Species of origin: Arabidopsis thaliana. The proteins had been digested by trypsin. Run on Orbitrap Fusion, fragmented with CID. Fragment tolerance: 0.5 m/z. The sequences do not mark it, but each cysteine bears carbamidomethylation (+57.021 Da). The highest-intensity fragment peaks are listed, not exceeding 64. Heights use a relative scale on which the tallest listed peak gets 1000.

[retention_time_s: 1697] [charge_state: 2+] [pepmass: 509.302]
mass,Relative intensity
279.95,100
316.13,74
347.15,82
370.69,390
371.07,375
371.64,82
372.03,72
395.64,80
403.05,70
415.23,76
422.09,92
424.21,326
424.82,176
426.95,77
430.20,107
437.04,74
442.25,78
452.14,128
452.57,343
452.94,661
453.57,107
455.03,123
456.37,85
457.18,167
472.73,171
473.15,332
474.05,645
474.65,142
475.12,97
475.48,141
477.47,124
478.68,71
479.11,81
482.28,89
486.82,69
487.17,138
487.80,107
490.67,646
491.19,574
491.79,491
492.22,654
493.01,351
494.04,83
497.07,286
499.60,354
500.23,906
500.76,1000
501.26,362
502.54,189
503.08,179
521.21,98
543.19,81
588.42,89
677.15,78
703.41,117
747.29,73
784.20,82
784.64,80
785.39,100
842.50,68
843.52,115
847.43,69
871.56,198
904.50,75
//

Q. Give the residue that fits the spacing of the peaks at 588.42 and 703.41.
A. Spacing 114.99 -> aspartate (D), residue mass 115.03.

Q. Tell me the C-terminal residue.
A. Lysine [K].

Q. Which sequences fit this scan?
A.
1. LGGSDLKVTK (near certain)

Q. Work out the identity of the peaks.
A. 347.15 y3, 415.23 y8-18(2+), 424.21 y8(2+), 430.20 b5, 452.94 y9(2+), 500.23 precursor-18(2+), 543.19 b6, 588.42 y5, 703.41 y6, 847.43 y8, 871.56 b9, 904.50 y9